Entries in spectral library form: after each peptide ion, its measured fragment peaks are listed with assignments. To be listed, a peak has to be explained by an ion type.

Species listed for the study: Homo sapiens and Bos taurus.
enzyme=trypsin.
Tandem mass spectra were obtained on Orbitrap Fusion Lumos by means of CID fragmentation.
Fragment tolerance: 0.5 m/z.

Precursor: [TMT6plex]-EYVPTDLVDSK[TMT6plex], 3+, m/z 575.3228
359.43; 322 "b1"
376.44; 580 "y1"
522.42; 905 "b2"
523.43; 301 "b2 13C"
552.36; 999 "y8 2+"
601.89; 966 "y9 2+"
621.44; 984 "b3"
622.42; 386 "b3 13C"
683.41; 670 "y10 2+"
Reliability: 85%

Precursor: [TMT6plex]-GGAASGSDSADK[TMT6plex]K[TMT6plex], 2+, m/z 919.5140
376.31; 67 "y1"
415.26; 57 "b3"
486.35; 73 "b4"
573.32; 55 "b5"
717.37; 46 "b7"
733.52; 999 "y2"
734.52; 301 "y2 13C"
831.46; 32 "y3-NH3"
832.37; 603 "b8"
848.52; 45 "y3"
901.46; 232 "b9-H2O or y4-H2O"
902.47; 242 "y4-NH3"
903.46; 52 "y4-NH3 13C"
910.44; 54 "prec-H2O 2+"
990.43; 37 "b10"
1006.58; 551 "y5"
1007.53; 231 "y5 13C"
1105.42; 776 "b11"
1106.41; 378 "b11 13C"
1121.58; 32 "y6"
1265.59; 59 "y8"
1266.61; 36 "y8 13C"
1352.60; 58 "y9"
1353.65; 41 "y9 13C"
Reliability: 99%

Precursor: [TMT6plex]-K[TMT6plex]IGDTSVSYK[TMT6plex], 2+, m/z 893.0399
376.25; 776 "y1"
539.31; 185 "y2"
587.39; 443 "b1"
588.34; 170 "b1 13C"
608.32; 191 "y3-H2O"
626.34; 300 "y3"
672.40; 224 "a2"
700.53; 265 "b2"
872.50; 999 "b4"
873.49; 507 "b4 13C"
913.45; 933 "y6"
914.46; 622 "y6 13C"
1085.44; 225 "y8"
1159.61; 173 "b7"
1198.54; 278 "y9"
1199.55; 255 "y9 13C"
Reliability: 99%